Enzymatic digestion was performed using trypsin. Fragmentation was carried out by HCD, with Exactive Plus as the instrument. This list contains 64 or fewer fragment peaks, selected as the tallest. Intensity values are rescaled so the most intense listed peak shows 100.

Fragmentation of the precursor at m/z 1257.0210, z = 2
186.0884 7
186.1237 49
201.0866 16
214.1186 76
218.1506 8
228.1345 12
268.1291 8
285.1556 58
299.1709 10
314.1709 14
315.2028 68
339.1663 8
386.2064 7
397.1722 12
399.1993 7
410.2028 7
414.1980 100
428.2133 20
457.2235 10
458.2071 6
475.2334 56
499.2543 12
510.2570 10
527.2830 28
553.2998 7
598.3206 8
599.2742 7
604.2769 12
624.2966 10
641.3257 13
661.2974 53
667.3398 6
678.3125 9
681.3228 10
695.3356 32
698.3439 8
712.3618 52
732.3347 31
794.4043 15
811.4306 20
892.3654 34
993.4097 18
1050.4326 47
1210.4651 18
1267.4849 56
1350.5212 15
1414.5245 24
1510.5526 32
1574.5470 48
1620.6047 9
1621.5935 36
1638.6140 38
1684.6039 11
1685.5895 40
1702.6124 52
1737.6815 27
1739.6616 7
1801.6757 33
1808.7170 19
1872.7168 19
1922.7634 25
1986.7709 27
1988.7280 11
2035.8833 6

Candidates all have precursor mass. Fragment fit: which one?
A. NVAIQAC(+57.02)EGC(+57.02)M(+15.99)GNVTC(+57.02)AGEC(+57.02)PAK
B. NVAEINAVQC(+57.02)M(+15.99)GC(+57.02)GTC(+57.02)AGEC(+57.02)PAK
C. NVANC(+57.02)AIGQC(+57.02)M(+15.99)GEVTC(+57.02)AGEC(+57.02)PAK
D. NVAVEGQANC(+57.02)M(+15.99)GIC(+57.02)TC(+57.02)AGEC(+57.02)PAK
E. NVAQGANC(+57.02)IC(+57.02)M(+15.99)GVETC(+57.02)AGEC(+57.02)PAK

Choose B, NVAEINAVQC(+57.02)M(+15.99)GC(+57.02)GTC(+57.02)AGEC(+57.02)PAK. The b and y ion matches total 10 for A, 24 for B, 11 for C, 11 for D and 10 for E.

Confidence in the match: 0.99
Fragment ions:
186.0884,int. NA
186.1237,a2
201.0866,int. AE
214.1186,b2
218.1506,y2
228.1345,int. IN
268.1291,b3-NH3
285.1556,b3
299.1709,int. INA
314.1709,int. AEI
315.2028,y3
386.2064,a4
397.1722,b4-NH3
414.1980,b4
428.2133,int. AEIN
457.2235,y4-H2O
458.2071,y4-NH3
475.2334,y4
510.2570,b5-NH3
527.2830,b5
604.2769,y5
624.2966,b6-NH3
641.3257,b6
661.2974,y6
695.3356,b7-NH3
712.3618,b7
732.3347,y7
794.4043,b8-NH3
811.4306,b8
892.3654,y8
993.4097,y9
1050.4326,y10
1210.4651,y11
1267.4849,y12
1350.5212,y13-CH4SO
1414.5245,y13
1510.5526,y14-CH4SO
1574.5470,y14
1638.6140,y15-CH4SO
1684.6039,y15-H2O
1685.5895,y15-NH3
1702.6124,y15
1737.6815,y16-CH4SO
1801.6757,y16
1808.7170,y17-CH4SO
1872.7168,y17
1922.7634,y18-CH4SO
1986.7709,y18